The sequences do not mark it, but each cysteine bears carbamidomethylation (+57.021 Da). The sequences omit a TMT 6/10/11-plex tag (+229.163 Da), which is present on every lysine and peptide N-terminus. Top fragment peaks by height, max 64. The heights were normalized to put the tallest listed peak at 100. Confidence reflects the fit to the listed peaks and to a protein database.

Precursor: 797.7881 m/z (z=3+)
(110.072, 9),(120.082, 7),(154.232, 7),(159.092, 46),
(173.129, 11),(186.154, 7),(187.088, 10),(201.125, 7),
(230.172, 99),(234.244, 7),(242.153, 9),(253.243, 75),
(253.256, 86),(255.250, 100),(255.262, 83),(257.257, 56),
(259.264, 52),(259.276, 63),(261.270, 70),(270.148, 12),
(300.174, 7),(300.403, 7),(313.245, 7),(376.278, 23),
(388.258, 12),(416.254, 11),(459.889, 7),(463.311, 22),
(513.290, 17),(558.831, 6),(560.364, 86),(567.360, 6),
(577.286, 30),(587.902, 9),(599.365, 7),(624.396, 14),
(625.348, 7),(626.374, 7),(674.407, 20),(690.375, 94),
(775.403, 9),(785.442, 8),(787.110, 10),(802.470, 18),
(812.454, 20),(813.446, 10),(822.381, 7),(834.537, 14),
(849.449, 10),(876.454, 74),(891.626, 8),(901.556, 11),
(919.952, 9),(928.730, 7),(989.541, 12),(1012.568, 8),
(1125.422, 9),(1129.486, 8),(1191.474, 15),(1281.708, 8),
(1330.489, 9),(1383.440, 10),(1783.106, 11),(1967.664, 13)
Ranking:
* M[+15.9949]AEIWLSSLSLIQNPSK (secure)
Mods: oxidation on M1
Intensity explained: 38%
Protein: Vitellogenin domain-containing protein (MGAL_10B068583, A0A8B6DJL7)
Residues: 278-294
Observed mass: 2390.342 Da
Order not fixed by the main ion series: M1-E3, S7-I12
Peaks accounted for: 230.17 (intact tag); 690.38 (b(4)); 560.36 (y(3)); 876.45 (b(5)); 159.09 (imm W); 577.29 (b(3)); 376.28 (y(1)); 463.31 (y(2)); 674.41 (y(4)); 812.45 (b(5)-CH4SO); 802.47 (y(5)); 513.29 (b(3)-CH4SO); 989.54 (b(6)); 1012.57 (b(7)-CH4SO); 785.44 (y(5)-NH3); 626.37 (b(4)-CH4SO)

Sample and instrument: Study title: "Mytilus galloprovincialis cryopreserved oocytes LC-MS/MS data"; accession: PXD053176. Material from Mytilus galloprovincialis was analysed. Conditions of this sample: material: oocytes; multiplexed conditions: seawater control, DMSO 1.5 M, ethylene glycol 1.5 M, each cryoprotectant with flash freezing or monitored slow freezing; fraction: 8. enzyme=trypsin. MS used: LTQ Orbitrap Elite.